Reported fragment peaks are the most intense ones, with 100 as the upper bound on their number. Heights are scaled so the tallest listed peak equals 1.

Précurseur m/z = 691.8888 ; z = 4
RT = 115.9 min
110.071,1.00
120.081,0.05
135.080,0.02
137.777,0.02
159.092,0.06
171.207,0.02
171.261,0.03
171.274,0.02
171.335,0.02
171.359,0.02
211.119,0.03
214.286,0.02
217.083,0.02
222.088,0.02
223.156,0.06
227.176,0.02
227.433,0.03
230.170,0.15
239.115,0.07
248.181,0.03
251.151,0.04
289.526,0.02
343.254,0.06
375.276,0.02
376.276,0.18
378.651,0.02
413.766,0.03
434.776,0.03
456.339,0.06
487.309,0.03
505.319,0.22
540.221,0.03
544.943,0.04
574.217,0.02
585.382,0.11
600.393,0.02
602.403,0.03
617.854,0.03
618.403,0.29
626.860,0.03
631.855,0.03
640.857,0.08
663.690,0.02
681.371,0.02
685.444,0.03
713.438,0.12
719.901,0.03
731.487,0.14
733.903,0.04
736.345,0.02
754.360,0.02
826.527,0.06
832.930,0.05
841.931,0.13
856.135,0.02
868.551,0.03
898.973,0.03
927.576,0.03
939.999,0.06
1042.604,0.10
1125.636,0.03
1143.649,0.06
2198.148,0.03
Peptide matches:
- [TMT6plex]-LLEQLTDTHWTDLTHLIEK[TMT6plex]: 0.99
Modifications: a TMT 6/10/11-plex tag on the N-terminus and a TMT 6/10/11-plex tag on K19
Elemental formula: C120[13C]8H204N28[15N]2O37
Theoretical neutral mass: 2763.5213 Da
Cleavages seen: 16 of 18
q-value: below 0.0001
Precursor neutral mass: 2763.526 Da
Residues whose order the peaks leave open: T11-D12, L13-T14
Annotation: immonium H = 110.071 | immonium W = 159.092 | internal TH-CO = 211.119 | internal TD = 217.083 | internal HL-CO = 223.156 | internal LI = 227.176 | cleaved tag = 230.170 | internal TH = 239.115 | internal HL = 251.151 | b1 = 343.254 | y1 = 376.276 | y5(2+) = 434.776 | b2 = 456.339 | y2-H2O = 487.309 | y2 = 505.319 | internal DTHW = 540.221 | b3 = 585.382 | y3-H2O = 600.393 | y3 = 618.403 | b9-H2O(2+) = 631.855 | b9(2+) = 640.857 | a4 = 685.444 | b4 = 713.438 | y4 = 731.487 | b10(2+) = 733.903 | b5 = 826.527 | b12-H2O(2+) = 832.930 | b12(2+) = 841.931 | y5 = 868.551 | b6 = 927.576 | b14-H2O(2+) = 939.999 | b7 = 1042.604 | b8-H2O = 1125.636 | b8 = 1143.649

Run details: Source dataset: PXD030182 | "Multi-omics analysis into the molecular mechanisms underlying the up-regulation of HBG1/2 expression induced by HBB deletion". The sample material stems from Homo sapiens. Digestion was done with trypsin. Acquisition: HCD on LTQ Orbitrap.